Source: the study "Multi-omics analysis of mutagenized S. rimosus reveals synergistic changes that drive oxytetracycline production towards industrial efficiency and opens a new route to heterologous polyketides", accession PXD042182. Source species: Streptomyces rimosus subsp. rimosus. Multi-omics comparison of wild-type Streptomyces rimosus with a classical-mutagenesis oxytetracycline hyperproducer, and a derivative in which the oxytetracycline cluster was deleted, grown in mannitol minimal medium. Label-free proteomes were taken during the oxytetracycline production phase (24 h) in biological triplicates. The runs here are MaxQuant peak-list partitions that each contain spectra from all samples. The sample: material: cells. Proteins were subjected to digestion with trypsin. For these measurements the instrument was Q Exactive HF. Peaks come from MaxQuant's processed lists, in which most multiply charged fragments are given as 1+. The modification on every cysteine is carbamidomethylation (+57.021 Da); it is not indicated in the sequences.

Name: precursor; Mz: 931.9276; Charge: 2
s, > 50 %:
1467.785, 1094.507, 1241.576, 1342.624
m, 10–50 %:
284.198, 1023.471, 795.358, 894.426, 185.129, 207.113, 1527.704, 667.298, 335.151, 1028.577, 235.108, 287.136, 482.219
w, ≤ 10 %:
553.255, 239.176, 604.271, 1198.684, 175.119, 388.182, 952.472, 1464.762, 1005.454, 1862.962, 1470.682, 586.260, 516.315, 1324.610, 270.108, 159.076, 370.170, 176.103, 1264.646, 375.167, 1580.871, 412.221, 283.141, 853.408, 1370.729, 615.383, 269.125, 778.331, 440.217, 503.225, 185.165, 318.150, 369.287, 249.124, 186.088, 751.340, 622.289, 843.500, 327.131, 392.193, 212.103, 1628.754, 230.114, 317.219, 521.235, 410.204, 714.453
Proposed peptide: SFTGQTFAEVQNAFCR
Match confidence: 99%
Modified residues: only the fixed ones
Molecular formula: C81H119N23O26S
Bonds covered: 14 of 15
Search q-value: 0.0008
Source protein: Stress response protein SCP2 (yceC1, A0ABY3YVC0)
Neutral mass: 1861.841 Da
Ions assigned: 175.12 y1, 335.15 y2, 482.22 y3, 553.26 y4, 667.30 y5, 795.36 y6, 894.43 y7, 1023.47 y8, 1094.51 y9, 1241.58 y10, 1342.62 y11, 1470.68 y12, 1527.70 y13, 1628.75 y14, 235.11 b2, 521.24 b5, 622.29 b6, 778.33 y6-NH3, 1005.45 y8-H2O, 1324.61 y11-H2O, 375.17 b4-H2O, 503.23 b5-H2O, 604.27 b6-H2O, 751.34 b7-H2O, 207.11 a2, 159.08 TG internal, 186.09 GQ internal, 212.10 QT-H2O internal, 230.11 QT internal, 249.12 FT internal, 269.13 TGQ-H2O internal, 287.14 TGQ internal, 388.18 TGQT internal